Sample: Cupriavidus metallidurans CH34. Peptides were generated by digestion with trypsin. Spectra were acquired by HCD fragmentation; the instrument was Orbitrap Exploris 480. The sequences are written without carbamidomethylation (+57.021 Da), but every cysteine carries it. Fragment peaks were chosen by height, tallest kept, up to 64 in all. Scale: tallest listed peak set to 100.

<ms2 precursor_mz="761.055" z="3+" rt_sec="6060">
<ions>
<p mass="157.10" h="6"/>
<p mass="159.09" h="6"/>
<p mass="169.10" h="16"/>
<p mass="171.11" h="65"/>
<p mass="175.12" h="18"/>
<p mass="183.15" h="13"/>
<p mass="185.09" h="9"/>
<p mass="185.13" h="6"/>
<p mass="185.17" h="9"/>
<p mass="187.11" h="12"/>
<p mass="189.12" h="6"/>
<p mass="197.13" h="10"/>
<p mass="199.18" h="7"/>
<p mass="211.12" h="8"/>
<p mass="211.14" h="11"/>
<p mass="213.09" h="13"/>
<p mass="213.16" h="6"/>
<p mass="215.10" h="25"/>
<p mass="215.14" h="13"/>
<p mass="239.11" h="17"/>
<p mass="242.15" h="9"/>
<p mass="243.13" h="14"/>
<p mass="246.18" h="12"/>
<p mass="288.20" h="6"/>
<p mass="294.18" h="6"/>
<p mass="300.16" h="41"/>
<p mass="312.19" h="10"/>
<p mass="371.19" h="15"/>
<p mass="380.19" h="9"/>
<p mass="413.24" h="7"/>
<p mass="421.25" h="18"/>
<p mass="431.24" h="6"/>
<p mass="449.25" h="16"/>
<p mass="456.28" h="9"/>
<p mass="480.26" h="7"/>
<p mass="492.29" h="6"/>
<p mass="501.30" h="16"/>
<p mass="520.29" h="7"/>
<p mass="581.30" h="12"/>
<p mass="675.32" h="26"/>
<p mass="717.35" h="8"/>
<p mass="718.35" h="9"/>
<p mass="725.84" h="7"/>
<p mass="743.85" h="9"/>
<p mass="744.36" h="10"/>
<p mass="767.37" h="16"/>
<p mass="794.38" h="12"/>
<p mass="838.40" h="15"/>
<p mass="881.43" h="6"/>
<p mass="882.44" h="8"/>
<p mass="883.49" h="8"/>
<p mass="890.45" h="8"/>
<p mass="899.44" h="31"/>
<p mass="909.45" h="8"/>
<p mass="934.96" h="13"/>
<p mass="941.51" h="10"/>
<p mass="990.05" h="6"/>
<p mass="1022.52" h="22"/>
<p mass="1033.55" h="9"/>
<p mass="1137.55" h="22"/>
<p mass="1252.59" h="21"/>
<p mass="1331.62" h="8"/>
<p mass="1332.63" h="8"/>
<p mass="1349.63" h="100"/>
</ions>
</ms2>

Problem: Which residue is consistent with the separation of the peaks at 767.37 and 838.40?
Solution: Between the peaks lies a gap of 71.03, matching alanine (A), for which the residue mass is 71.04.

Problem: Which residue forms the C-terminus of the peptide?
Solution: Arginine, symbol R.

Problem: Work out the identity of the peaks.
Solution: {"175.12": "y(1)", "480.26": "y(4)", "581.30": "y(5)", "767.37": "y(7)", "838.40": "y(8)", "909.45": "y(9)", "1022.52": "y(10)", "1137.55": "y(11)", "1252.59": "y(12)", "1349.63": "y(13)", "675.32": "y(13)++", "743.85": "y(14)++", "794.38": "y(15)++", "899.44": "y(17)++", "934.96": "y(18)++", "171.11": "b(2)", "300.16": "b(3)", "413.24": "b(4)", "1331.62": "y(13)-H2O", "169.10": "int AP", "183.15": "int PI-CO", "185.09": "int PN(+0.98)-CO", "185.13": "int LA", "197.13": "int IT-H2O", "211.12": "int TH-CO", "211.14": "int PI", "213.09": "int PN(+0.98)", "215.14": "int IT", "239.11": "int TH", "243.13": "int LE", "294.18": "int PIT-H2O", "312.19": "int PIT", "371.19": "int DLAA", "449.25": "int PITH", "744.36": "y(14)++ isotope", "1332.63": "y(13)-H2O isotope"}

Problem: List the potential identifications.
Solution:
1. GLELAPITHPN(+0.98)DLAAGETASFR (99%)